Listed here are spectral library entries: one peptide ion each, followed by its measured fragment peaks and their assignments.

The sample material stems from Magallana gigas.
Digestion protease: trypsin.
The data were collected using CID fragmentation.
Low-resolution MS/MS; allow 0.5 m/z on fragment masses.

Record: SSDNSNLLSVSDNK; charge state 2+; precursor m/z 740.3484
Masse 649.3, Int. 100 y6
Masse 848.4, Int. 84
Masse 722.5, Int. 68
Masse 463.2, Int. 66 y4
Masse 731.1, Int. 49 precursor-H2O++
Masse 732.5, Int. 49
Masse 632.3, Int. 37 y6-NH3
Masse 849.4, Int. 36
Masse 762.4, Int. 33 y7
Masse 731.8, Int. 32
Masse 990.4, Int. 28
Masse 723.5, Int. 26
Masse 1064.5, Int. 25
Masse 831.4, Int. 21 b8
Masse 650.3, Int. 21 y6 isotope
Masse 999.5, Int. 20 b10-H2O
Masse 989.4, Int. 20
Masse 701.3, Int. 18 b7-NH3
Masse 814.4, Int. 18 b8-NH3
Masse 982.4, Int. 18
Masse 596.3, Int. 18
Masse 562.3, Int. 18 y5
Masse 797.3, Int. 17
Masse 715.6, Int. 17
Masse 1017.6, Int. 17 b10
Masse 947.5, Int. 16
Masse 614.3, Int. 16
Masse 417.1, Int. 15
Masse 1000.5, Int. 15
Masse 704.7, Int. 15
Masse 644.5, Int. 15
Masse 636.2, Int. 14
Masse 464.2, Int. 13 y4 isotope
Masse 686.3, Int. 13
Masse 690.4, Int. 12
Masse 683.5, Int. 12
Masse 718.5, Int. 12
Masse 727.7, Int. 11
Masse 1076.5, Int. 11 y10 or a11
Masse 763.4, Int. 11 y7 isotope
Confidence in the match: 0.99